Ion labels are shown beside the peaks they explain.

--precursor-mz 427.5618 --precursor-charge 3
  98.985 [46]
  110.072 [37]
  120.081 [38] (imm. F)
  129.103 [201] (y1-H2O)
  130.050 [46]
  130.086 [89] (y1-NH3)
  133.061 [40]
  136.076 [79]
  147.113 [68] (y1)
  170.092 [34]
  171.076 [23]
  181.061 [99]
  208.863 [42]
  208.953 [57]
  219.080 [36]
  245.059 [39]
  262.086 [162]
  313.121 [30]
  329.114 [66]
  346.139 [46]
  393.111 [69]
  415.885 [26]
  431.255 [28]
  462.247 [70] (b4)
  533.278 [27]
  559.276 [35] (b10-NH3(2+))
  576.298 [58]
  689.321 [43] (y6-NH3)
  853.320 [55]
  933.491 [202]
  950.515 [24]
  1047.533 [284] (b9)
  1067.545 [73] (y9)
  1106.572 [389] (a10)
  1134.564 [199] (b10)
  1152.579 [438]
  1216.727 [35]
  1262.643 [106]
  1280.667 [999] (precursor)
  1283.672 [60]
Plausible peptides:
* GRFTISRNDSK | 0.60
* GRFTISRDNSK | 0.30
The fragments do not clearly separate these candidates.
Measured neutral mass: 1279.664 Da

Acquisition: In terms of species, the sample is from Homo sapiens. Recorded for this sample: material: lung tumor tissue; clinical group: non-small cell lung carcinoma; extract: MHC class I immunoprecipitation (W6/32), eluted peptides. Protease treatment was omitted before the peptides were measured. Tandem mass spectra were obtained on orbitrap.